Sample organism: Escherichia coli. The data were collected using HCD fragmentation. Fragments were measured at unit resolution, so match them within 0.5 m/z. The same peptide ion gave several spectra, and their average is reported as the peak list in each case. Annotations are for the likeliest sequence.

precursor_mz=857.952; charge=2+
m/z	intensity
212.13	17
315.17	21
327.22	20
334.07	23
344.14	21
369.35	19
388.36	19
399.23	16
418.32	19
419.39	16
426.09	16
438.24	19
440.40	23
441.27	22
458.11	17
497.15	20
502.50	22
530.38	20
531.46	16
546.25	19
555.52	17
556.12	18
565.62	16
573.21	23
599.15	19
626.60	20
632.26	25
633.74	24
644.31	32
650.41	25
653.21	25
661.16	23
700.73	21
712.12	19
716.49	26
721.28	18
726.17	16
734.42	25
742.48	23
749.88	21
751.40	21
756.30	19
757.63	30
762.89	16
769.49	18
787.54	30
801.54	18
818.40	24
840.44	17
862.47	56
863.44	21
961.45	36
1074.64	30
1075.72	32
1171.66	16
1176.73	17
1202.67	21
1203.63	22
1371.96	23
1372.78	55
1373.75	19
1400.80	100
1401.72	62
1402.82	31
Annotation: 418.32 is y3 +NER, 632.26 is y5 +TL, 862.47 is y7 +TE, 961.45 is y8 +V, 1074.64 is y9 +L, 1202.67 is y10 +Q, 1400.80 is y12 +PT, 315.17 is b3 +SVQ, 863.44 is y7 iso1, 1401.72 is y12 iso1
Rank 1: SVQPTQLVTETLNER
Confidence: very high
Elemental formula: C72H123N21O27 | Calculated monoisotopic mass: 1713.8897 Da | Protein match: Chromosome partition protein MukB (mukB, P22523) | Location: 129-143 | Order taken from the database: S1-Q3, P4-T5, T9-E10, T11-L12, N13-R15